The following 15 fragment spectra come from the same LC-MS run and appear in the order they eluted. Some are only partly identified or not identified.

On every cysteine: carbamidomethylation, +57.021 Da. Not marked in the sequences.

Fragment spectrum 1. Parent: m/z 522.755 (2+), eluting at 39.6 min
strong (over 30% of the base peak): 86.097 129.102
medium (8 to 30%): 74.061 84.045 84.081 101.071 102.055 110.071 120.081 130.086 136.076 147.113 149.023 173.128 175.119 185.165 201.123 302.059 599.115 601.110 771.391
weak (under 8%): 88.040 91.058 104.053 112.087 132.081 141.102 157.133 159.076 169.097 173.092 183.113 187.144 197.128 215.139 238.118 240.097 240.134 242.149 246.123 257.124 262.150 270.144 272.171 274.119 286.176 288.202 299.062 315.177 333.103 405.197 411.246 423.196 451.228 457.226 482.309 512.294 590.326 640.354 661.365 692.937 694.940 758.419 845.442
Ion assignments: 84.045 immonium Q-NH3 | 86.097 immonium L/I | 101.071 immonium Q | 104.053 immonium M | 110.071 immonium H | 112.087 immonium R-NH3 | 175.119 y1 | 246.123 a2 | 262.150 y2 | 274.119 b2 | 512.294 y4 | 640.354 y5 | 771.391 y6
Candidate: SWMQHISR (secure)
Bonds covered: 5 of 7
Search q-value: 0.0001
Probable second peptide in the scan: LSSPATLNSR, charge 2, m/z 523.29; its peaks: 201.123 b2 | 590.326 y5 | 661.365 y6 | 758.419 y7 | 845.442 y8

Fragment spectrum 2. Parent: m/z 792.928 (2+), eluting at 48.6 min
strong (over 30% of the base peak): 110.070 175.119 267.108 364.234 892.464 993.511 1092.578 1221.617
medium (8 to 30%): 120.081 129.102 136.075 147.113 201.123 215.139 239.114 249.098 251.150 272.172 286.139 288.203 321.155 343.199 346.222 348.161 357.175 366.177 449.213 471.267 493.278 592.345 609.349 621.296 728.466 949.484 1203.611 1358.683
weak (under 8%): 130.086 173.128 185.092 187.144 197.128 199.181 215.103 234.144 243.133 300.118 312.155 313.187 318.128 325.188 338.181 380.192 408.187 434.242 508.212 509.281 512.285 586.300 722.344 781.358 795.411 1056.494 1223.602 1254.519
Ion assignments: 110.070 immonium H | 173.128 int VT-CO | 175.119 y1 | 199.181 a2 | 201.123 int VT | 239.114 int HE-CO | 249.098 int HE-H2O | 251.150 int LH | 267.108 int HE | 272.172 y2 | 338.181 int SHI | 346.222 b3-H2O | 364.234 b3 | 366.177 int HEV | 380.192 int LHE | 493.278 b4 | 508.212 int PGESH | 592.345 b5 | 609.349 y5 | 621.296 int PGESHI | 795.411 y7 | 892.464 y8 | 993.511 y9 | 1092.578 y10 | 1203.611 y11-H2O | 1221.617 y11 | 1358.683 y12
Candidate: LLHEVTPGESHIPR (secure)
Bonds covered: 9 of 13
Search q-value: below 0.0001

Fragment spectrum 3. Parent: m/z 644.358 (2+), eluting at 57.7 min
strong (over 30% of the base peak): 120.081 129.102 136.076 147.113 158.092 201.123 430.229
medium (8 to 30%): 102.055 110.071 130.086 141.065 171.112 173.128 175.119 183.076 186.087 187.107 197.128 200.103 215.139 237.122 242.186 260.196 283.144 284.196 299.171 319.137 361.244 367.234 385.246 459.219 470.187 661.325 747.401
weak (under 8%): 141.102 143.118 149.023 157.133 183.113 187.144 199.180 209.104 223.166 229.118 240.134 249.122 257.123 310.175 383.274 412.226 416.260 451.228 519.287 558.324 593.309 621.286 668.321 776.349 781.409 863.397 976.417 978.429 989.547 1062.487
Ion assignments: 102.055 immonium E | 120.081 immonium F | 129.102 y1-H2O | 130.086 y1-NH3 | 147.113 y1 | 158.092 a2 | 186.087 b2 | 299.171 b3 | 319.137 int NGF | 430.229 y4 | 558.324 y5 | 989.547 y9
Candidate: NALNGFLKPGEK (probable)
Bonds covered: 5 of 11
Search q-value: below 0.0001

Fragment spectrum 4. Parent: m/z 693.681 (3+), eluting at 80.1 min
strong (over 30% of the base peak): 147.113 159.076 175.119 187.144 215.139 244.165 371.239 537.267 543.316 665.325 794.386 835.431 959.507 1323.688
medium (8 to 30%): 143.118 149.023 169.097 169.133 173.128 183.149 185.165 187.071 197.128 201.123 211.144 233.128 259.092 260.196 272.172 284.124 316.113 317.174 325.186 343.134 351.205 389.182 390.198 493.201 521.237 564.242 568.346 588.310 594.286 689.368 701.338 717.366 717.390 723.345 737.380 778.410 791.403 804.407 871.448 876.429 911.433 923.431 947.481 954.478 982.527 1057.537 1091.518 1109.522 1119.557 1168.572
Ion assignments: 147.113 y1 | 187.144 a2 | 197.128 b2-H2O | 215.139 b2 | 665.325 y11-NH3++ | 876.429 y7 | 1119.557 y9
Candidate: TLEEIM(+15.99)NLDKEDESLRK (probable)
Bonds covered: 4 of 16
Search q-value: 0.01

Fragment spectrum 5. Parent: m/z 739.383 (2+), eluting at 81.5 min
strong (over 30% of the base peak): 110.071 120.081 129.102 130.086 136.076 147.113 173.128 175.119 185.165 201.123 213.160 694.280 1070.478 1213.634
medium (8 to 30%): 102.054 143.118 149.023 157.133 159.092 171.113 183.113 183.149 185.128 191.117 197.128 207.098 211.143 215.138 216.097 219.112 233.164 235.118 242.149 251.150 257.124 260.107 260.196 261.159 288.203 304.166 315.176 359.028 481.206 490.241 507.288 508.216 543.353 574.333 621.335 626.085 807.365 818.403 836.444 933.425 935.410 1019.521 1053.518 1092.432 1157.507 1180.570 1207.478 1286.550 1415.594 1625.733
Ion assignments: 110.071 immonium H | 120.081 immonium F | 129.102 y1-H2O | 130.086 y1-NH3 | 136.076 immonium Y | 147.113 y1 | 173.128 a2 | 183.113 b2-H2O | 201.123 b2 | 1180.570 y10 | 1213.634 y11-CH4SO
Candidate: SLPPHLTAFM(+15.99)GYK (probable)
Bonds covered: 3 of 12
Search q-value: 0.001

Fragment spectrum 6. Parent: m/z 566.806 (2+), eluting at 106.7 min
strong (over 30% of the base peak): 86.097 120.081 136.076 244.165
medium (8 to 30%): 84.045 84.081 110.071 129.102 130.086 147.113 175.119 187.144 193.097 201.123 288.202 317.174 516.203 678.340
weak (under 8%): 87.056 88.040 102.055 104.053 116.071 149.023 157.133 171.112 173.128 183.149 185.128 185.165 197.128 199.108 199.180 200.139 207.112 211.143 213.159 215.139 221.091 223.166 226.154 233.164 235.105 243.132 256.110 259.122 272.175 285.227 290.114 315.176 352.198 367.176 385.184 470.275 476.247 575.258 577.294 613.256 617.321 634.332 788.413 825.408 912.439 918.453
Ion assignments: 84.081 immonium K-NH3 | 86.097 immonium L/I | 88.040 immonium D | 129.102 y1-H2O | 130.086 y1-NH3 | 136.076 immonium Y | 147.113 y1 | 183.149 a2 | 211.143 b2 | 226.154 y2-H2O | 244.165 y2 | 617.321 y5-H2O
Candidate: IPTWIYDPK (probable)
Bonds covered: 3 of 8
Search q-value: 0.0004

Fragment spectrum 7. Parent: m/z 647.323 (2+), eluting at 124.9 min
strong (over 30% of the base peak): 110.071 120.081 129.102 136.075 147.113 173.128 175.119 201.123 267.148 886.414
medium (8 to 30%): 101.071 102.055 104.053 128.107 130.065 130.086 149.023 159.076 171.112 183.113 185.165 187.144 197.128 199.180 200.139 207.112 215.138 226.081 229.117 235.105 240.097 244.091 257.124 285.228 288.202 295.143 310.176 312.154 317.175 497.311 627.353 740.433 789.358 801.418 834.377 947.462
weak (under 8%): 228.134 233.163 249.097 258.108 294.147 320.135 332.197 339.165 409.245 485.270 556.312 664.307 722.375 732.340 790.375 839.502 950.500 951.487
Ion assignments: 102.055 immonium E | 120.081 immonium F | 175.119 y1 | 240.097 int GAE-H2O | 258.108 int GAE | 267.148 a2 | 295.143 b2 | 732.340 y6 | 789.358 y7 | 886.414 y8
Candidate: FFLPGGAENWR (secure)
Bonds covered: 5 of 10
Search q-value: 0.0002

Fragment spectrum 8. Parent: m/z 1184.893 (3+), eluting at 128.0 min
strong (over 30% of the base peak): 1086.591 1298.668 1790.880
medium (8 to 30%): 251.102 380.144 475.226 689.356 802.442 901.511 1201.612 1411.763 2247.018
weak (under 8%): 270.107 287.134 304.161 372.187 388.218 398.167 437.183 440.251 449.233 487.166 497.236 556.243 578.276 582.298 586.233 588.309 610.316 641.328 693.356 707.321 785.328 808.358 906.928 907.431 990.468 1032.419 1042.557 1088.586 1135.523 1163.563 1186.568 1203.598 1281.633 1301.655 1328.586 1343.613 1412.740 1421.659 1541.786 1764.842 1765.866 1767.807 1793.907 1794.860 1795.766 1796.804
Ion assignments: 372.187 b4 | 449.233 y4 | 578.276 y5 | 582.298 b6-NH3 | 707.321 y6 | 808.358 y7 | 907.431 y8 | 1343.613 y11 | 2247.018 y19
Candidate: IGSNLNVYCLATPCHTTGHICYLVTEENSTK (probable)
Bonds covered: 8 of 30
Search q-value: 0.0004

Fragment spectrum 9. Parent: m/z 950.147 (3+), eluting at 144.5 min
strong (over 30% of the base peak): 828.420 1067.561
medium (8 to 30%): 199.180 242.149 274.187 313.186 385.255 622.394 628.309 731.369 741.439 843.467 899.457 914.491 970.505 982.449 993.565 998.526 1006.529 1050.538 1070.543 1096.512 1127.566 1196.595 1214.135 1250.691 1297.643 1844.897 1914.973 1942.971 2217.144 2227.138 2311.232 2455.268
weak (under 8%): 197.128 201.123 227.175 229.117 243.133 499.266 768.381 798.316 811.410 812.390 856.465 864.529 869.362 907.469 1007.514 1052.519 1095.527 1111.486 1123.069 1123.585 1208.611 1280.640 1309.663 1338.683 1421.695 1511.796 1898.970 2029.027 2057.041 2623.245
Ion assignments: 812.390 b14-NH3++ | 1095.527 y9 | 1208.611 y10 | 1511.796 b13
Candidate: LNNEKVIRETNEAELNEWPHSIGR (uncertain)
Probable second peptide in the scan: AAVAWEPSKPLVIEEVEVAPPSSGEVR, charge 3, m/z 949.50; its peaks: 242.149 b3 | 274.187 y2 | 313.186 b4 | 499.266 b5 | 628.309 b6 | 731.369 y7 | 828.420 y8 | 899.457 y9 | 998.526 y10 | 1127.566 y11

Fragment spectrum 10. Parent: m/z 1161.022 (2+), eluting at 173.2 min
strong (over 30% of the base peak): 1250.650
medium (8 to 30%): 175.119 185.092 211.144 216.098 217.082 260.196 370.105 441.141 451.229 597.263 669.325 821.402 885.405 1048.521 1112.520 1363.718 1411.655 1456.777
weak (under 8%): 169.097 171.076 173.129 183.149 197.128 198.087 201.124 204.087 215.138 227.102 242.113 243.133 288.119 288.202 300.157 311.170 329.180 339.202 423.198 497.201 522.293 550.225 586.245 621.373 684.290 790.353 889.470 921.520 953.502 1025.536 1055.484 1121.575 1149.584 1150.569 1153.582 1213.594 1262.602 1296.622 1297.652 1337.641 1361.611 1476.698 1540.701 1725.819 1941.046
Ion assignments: 198.087 b3-H2O | 216.098 b3 | 260.196 y2 | 522.293 y4 | 586.245 b7-H2O | 669.325 y5 | 821.402 y7-CH4SO | 885.405 y7 | 1112.520 y10 | 1149.584 y11-CH4SO | 1213.594 y11
Candidate: GGTTSEALEDFTGGISEM(+15.99)FDLK (probable)
Bonds covered: 7 of 21
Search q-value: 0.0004

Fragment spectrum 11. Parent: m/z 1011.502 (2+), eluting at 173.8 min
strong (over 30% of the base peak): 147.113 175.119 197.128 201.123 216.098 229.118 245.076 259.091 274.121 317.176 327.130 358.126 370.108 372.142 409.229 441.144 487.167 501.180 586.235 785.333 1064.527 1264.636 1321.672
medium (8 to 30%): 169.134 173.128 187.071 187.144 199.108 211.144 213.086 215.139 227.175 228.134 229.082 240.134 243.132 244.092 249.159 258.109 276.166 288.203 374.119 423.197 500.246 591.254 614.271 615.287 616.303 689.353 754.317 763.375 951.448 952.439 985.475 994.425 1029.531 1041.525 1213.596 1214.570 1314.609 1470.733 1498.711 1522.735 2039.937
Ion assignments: 175.119 y1 | 187.071 b2 | 258.109 b3 | 276.166 y2 | 616.303 y5 | 763.375 y6 | 951.448 y8 | 1064.527 y9 | 1264.636 y11 | 1321.672 y12
Candidate: DAACVALGSLISTFPNETR (secure)
Bonds covered: 10 of 18
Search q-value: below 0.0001

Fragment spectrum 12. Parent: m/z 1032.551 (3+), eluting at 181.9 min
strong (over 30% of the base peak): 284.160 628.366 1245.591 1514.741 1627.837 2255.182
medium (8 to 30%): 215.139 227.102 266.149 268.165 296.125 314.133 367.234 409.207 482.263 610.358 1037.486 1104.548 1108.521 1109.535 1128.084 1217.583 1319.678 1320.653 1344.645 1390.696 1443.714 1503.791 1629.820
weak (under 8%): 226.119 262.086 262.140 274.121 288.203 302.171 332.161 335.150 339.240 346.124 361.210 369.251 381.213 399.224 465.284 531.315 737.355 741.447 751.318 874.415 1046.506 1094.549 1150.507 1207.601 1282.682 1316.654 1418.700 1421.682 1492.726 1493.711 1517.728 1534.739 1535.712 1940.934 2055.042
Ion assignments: 215.139 b2 | 262.140 y2 | 268.165 int IPG | 284.160 b3-H2O | 296.125 int PES-H2O | 302.171 b3 | 314.133 int PES | 361.210 y3 | 367.234 int PGLV | 399.224 int TSLP | 482.263 int PGLVD | 531.315 y5 | 610.358 y6-H2O | 628.366 y6 | 741.447 y7 | 1128.084 y20++ | 2255.182 y20
Candidate: ITSLPESLPPINWEHYAHVVAIPGLVDK (probable)
Bonds covered: 8 of 27
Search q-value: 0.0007

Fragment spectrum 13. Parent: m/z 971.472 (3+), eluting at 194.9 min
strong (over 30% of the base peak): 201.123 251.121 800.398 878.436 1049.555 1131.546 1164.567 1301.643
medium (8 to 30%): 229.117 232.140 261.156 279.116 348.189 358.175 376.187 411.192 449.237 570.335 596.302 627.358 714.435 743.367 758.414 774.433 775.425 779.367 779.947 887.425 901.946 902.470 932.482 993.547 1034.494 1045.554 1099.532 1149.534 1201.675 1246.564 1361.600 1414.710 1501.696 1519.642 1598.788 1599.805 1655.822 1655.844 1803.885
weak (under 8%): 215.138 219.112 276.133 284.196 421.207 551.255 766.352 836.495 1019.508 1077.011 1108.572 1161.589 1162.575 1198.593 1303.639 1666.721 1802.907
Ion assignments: 201.123 a2 | 229.117 b2 | 232.140 y2 | 276.133 int FAG | 348.189 a3 | 358.175 b3-H2O | 376.187 b3 | 570.335 y5 | 627.358 y6 | 743.367 b8-H2O | 774.433 y7 | 901.946 y16++ | 902.470 y8 | 1049.555 y9 | 1161.589 y21++ | 1164.567 y10 | 1301.643 y11 | 1414.710 y12 | 1598.788 y14 | 1599.805 y14 13C | 1655.822 y15 | 1802.907 y16
Candidate: EVFAGSGLDSFFGPSIHDFQFGPQLGR (secure)
Bonds covered: 15 of 26
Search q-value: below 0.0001

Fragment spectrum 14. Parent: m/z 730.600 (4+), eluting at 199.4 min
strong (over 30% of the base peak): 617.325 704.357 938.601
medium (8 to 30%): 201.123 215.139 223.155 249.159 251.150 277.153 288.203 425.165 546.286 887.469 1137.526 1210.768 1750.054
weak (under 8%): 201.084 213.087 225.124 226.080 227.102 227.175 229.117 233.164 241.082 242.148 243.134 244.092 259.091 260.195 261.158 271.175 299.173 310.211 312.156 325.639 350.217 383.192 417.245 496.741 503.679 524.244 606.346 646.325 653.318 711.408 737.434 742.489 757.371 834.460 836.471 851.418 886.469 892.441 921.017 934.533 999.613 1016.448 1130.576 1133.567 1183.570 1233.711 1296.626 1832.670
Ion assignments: 249.159 a2 | 271.175 y2-NH3 | 277.153 b2 | 288.203 y2 | 417.245 y3 | 546.286 y4 | 617.325 y5 | 704.357 y6 | 851.418 y7 | 1137.526 y10 | 1183.570 b9 | 1296.626 b10
Candidate: YLEEEYIKDLLQNMGDNFSAEEIR (probable)
Bonds covered: 10 of 23
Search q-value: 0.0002

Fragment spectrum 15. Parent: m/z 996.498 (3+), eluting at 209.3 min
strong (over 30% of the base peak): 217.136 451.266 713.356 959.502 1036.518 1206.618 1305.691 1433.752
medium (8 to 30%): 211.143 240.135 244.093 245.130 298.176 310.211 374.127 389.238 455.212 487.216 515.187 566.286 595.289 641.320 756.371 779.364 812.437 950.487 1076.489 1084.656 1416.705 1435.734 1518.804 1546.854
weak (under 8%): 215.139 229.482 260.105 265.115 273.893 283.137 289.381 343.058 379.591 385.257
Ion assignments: 211.143 int PI | 240.135 b3-H2O | 244.093 int DQ | 298.176 int SPI | 374.127 int SGND | 451.266 y3 | 455.212 int PIED | 487.216 b5 | 566.286 y4 | 713.356 y5 | 812.437 y6 | 1036.518 y8 | 1206.618 y10 | 1305.691 y11 | 1416.705 y12-NH3 | 1433.752 y12 | 1546.854 y13
Candidate: LSGNDWVSPIEDQLQVGLSHVFDYIR (probable)
Bonds covered: 10 of 25
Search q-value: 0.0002

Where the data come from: Sampled organism(s): Schistosoma mansoni. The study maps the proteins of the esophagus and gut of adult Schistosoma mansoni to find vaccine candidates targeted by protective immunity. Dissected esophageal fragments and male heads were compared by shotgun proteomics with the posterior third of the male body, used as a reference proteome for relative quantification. The sample: material: male posterior third (back end); time: adult, 45 days after mouse infection; sex: male. Digestion of the proteins employed trypsin.